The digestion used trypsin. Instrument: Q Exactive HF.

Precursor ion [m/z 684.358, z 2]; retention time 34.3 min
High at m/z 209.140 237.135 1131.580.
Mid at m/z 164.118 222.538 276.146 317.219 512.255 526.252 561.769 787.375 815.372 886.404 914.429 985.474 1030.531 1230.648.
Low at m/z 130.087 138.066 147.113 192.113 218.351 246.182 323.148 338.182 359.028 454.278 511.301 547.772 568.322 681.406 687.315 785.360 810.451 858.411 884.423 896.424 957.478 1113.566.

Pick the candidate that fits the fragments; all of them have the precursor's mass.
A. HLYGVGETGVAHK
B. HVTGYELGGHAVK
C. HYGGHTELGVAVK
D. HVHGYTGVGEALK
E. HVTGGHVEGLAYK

The peptide is HVTGYELGGHAVK (B).

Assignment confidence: 0.99
Marked peaks:
  130.087 y1-NH3
  147.113 y1
  209.140 a2
  237.135 b2
  246.182 y2
  317.219 y3
  323.148 int. GGHA
  338.182 b3
  454.278 y4
  511.301 y5
  526.252 b10²⁺
  561.769 b11²⁺
  568.322 y6
  681.406 y7
  687.315 b6
  810.451 y8
  896.424 b9-H2O
  914.429 b9
  1030.531 y10
  1113.566 y11-H2O
  1131.580 y11
  1230.648 y12